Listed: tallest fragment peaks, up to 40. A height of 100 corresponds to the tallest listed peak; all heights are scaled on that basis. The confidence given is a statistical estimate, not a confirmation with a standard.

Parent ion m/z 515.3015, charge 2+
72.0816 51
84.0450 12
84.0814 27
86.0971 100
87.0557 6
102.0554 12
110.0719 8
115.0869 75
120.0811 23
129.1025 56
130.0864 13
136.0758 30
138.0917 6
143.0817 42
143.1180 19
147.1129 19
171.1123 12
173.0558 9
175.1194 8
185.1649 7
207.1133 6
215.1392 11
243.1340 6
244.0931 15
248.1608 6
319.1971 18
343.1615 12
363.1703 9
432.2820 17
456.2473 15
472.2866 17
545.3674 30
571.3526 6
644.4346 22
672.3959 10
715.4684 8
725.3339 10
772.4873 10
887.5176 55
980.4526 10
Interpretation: AAN(deam)GAVIIATK
ID confidence: 99%
Modifications: deamidation on N3
Matched intensity: 74%
Peak annotations: 72.0816 = immonium V; 84.0814 = immonium K-NH3; 86.0971 = immonium L/I; 115.0869 = a2; 129.1025 = y1-H2O; 130.0864 = y1-NH3; 143.0817 = b2; 143.1180 = int AV-CO; 147.1129 = y1; 171.1123 = int AV; 173.0558 = int N(deam)G; 244.0931 = int AN(deam)G; 248.1608 = y2; 319.1971 = y3; 343.1615 = int N(deam)GAV; 432.2820 = y4; 545.3674 = y5; 644.4346 = y6; 715.4684 = y7; 772.4873 = y8; 887.5176 = y9

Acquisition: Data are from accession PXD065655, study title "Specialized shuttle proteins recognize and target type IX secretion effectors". Sampled organism(s): Flavobacterium johnsoniae. Sample conditions: strain: CJ1827 (streptomycin-resistant derivative of ATCC 17061); material: cell lysate; medium: Casitone Yeast Extract (CYE); extract: anti-GFP co-immunoprecipitation after DSSO cross-linking. For digestion, trypsin was used. Spectrometer: Q Exactive Plus. These are deconvoluted peaks, so an ion of higher charge, the precursor included, can appear at its 1+ m/z.